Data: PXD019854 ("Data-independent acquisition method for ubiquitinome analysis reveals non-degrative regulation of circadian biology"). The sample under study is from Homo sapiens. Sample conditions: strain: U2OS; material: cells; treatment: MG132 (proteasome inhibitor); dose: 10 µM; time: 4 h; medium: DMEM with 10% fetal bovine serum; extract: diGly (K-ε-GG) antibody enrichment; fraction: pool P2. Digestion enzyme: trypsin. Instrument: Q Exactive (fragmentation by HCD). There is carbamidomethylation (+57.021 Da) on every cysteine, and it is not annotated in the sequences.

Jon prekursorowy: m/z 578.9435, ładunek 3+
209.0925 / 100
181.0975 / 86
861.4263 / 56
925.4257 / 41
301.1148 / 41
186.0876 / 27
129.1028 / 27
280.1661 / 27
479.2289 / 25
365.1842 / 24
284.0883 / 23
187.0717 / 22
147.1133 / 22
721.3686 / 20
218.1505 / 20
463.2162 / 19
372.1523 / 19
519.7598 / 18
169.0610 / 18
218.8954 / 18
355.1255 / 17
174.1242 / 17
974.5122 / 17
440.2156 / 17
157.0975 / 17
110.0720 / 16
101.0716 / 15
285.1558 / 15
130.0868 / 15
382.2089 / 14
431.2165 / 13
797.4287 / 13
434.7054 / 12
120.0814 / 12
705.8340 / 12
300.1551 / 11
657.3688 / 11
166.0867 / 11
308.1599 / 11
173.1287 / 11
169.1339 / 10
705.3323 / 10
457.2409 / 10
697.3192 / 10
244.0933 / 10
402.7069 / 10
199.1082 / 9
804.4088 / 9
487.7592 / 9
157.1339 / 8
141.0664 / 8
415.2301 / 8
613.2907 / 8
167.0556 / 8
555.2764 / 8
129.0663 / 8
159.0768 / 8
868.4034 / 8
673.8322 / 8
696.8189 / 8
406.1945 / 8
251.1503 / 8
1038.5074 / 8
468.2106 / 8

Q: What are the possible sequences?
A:
1) EPVGQDALGM(+15.99)K(+114.04)NM(+15.99)AK | firm, 99%

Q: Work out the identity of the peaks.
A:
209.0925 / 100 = b2-18
181.0975 / 86 = ?
861.4263 / 56 = y7-64
925.4257 / 41 = y7
301.1148 / 41 = internal GQD
186.0876 / 27 = ?
129.1028 / 27 = y1-18
280.1661 / 27 = ?
479.2289 / 25 = y4
365.1842 / 24 = y3
284.0883 / 23 = ?
187.0717 / 22 = ?
147.1133 / 22 = y1
721.3686 / 20 = y5
218.1505 / 20 = y2
463.2162 / 19 = y7^2+
372.1523 / 19 = internal GQDA
519.7598 / 18 = y8^2+
169.0610 / 18 = ?
218.8954 / 18 = ?
355.1255 / 17 = ?
174.1242 / 17 = ?
974.5122 / 17 = y8-64
440.2156 / 17 = ?
157.0975 / 17 = ?
110.0720 / 16 = ?
101.0716 / 15 = imm Q
285.1558 / 15 = internal VGQ
130.0868 / 15 = y1-17
382.2089 / 14 = internal PVGQ
431.2165 / 13 = y7-64^2+
797.4287 / 13 = ?
434.7054 / 12 = y6^2+
120.0814 / 12 = ?
705.8340 / 12 = y12^2+ iso1
300.1551 / 11 = internal DAL
657.3688 / 11 = y5-64
166.0867 / 11 = ?
308.1599 / 11 = b3-18
173.1287 / 11 = ?
169.1339 / 10 = ?
705.3323 / 10 = y12^2+
457.2409 / 10 = ?
697.3192 / 10 = b7
244.0933 / 10 = ?
402.7069 / 10 = y6-64^2+
199.1082 / 9 = a2
804.4088 / 9 = y6-64
487.7592 / 9 = y8-64^2+
157.1339 / 8 = ?
141.0664 / 8 = ?
415.2301 / 8 = y4-64
613.2907 / 8 = ?
167.0556 / 8 = ?
555.2764 / 8 = y9^2+
129.0663 / 8 = ?
159.0768 / 8 = ?
868.4034 / 8 = y6
673.8322 / 8 = ?
696.8189 / 8 = y12-17^2+
406.1945 / 8 = ?
251.1503 / 8 = ?
1038.5074 / 8 = y8
468.2106 / 8 = ?

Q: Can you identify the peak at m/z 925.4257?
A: The peak at m/z 925.4257 is assigned to y7, which represents the last 7 residues (GMKNMAK), charge 1+.

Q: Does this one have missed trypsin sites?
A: No missed sites.

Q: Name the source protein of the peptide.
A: Neurogenic locus notch homolog protein 3 (NOTCH3, Q9UM47), residues 1695 to 1709.

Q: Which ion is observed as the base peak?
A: At m/z 209.0925: b2-18, corresponding to the first 2 residues (EP), charge 1+ after loss of water.